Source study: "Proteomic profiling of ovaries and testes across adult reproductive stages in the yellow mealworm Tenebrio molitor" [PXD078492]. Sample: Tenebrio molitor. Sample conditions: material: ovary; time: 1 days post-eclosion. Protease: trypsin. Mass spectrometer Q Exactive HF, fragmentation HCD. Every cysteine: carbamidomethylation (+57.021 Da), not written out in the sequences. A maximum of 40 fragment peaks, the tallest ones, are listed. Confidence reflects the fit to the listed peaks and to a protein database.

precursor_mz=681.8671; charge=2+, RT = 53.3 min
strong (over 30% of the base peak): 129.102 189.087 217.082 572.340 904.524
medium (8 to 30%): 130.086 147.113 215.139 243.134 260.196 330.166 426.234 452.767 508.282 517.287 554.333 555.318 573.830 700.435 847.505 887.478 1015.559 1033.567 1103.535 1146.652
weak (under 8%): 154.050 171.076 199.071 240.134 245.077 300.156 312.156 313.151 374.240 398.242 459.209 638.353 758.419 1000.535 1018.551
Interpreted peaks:
ion	m/z
y1-H2O	129.102
y1-NH3	130.086
y1	147.113
a2	189.087
b2-H2O	199.071
internal EL-CO	215.139
b2	217.082
internal EL	243.134
y2	260.196
internal LEG	300.156
b3-H2O	312.156
internal PTN	313.151
b3	330.166
y3	374.240
internal PTNL	426.234
y8^2+	452.767
b4	459.209
y9-H2O^2+	508.282
y9^2+	517.287
y5-H2O	554.333
y5-NH3	555.318
y5	572.340
y10^2+	573.830
y11^2+	638.353
y6	700.435
y7	847.505
y8	904.524
y9-H2O	1015.559
y9	1033.567
b10	1103.535
y10	1146.652
Candidate sequences:
1. SELEGFKPTNLK - 99%
Modifications: none
Share of listed intensity explained: 92%
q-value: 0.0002
Source protein: RanBP2-type domain-containing protein (GEV33_013124, A0A8J6H7W6)
Protein positions: 382-393
Species: Tenebrio molitor
Observed mass: 1361.720 Da